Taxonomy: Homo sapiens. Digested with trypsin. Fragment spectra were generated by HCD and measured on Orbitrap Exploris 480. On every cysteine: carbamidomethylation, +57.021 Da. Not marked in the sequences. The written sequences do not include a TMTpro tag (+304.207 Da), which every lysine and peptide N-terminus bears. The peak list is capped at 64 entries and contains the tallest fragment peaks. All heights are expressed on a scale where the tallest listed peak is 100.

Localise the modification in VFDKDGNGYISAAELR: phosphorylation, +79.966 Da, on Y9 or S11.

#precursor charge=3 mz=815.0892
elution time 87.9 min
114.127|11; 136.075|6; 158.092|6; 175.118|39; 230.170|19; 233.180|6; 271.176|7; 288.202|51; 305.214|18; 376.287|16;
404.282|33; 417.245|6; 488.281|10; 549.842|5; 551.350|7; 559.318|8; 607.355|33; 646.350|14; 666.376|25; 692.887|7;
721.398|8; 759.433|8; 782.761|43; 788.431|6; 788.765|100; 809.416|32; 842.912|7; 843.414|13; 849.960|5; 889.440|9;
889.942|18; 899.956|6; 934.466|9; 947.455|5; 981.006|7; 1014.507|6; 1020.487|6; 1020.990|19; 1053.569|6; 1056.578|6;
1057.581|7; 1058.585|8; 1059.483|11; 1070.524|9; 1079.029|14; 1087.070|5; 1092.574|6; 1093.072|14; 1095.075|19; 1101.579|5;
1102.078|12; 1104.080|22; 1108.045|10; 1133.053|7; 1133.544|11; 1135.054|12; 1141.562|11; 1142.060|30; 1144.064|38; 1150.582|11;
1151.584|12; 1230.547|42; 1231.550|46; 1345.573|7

The peptide is VFDKDGNGY(ph)ISAAELR; the site is Y9. Judged by y6 at 646.350, y7 at 759.433 and b9²⁺ at 842.912, the fit is to Y9 and not to S11.

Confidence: very high, 99%
Fragment annotation:
136.075,imm. Y
158.092,y1-NH3
175.118,y1
271.176,y2-NH3
288.202,y2
305.214,intact tag
376.287,a1
404.282,b1
417.245,y3
488.281,y4
549.842,b4²⁺
551.350,b2
559.318,y5
607.355,b5²⁺
646.350,y6
666.376,b3
692.887,b7²⁺
721.398,b8²⁺
759.433,y7
809.416,parent-NH3³⁺
842.912,b9²⁺
843.414,b9²⁺+i
889.440,y13²⁺
889.942,y13²⁺+i
1020.487,y15²⁺
1059.483,y9
1230.547,y11
1231.550,y11+i
1345.573,y12